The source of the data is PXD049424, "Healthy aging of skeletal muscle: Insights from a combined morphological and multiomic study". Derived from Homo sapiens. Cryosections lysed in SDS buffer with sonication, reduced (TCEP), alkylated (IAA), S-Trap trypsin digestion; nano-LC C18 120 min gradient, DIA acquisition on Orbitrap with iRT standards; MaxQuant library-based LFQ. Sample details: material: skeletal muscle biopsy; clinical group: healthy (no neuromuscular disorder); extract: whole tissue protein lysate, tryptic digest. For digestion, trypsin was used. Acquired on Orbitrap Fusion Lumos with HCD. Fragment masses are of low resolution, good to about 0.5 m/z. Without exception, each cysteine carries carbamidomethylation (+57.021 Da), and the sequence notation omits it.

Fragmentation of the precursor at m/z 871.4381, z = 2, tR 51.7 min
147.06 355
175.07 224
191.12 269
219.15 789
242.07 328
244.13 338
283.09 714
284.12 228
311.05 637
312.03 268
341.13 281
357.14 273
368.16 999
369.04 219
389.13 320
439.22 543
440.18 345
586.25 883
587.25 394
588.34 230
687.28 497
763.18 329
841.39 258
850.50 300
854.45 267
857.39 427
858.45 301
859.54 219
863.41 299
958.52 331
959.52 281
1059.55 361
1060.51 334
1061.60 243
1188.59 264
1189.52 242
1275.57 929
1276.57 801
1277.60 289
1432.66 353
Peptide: YFGVSETTGLTPDQVK
Probability: 0.99
PTMs: none | Error: +2.6 ppm | Share of listed intensity explained: 59% | Protein: Sarcoplasmic/endoplasmic reticulum calcium ATPase 1 (ATP2A1, O14983) | Neutral mass: 1740.862 Da | Cleavage: one end was not made by the enzyme | Order not shown by the fragments: Y1-F2, G9-L10, P12-V15
What each peak is:
m/z 147.06: y1
m/z 586.25: y5
m/z 687.28: y6
m/z 857.39: y8
m/z 958.52: y9
m/z 1059.55: y10
m/z 1188.59: y11
m/z 1275.57: y12
m/z 311.05: b2
m/z 368.16: b3
m/z 357.14: y3-NH3
m/z 283.09: a2
m/z 439.22: a4
m/z 863.41: parent-NH3++
m/z 369.04: b3 isotope
m/z 587.25: y5 isotope
m/z 858.45: y8 isotope
m/z 1189.52: y11 isotope
m/z 1276.57: y12 isotope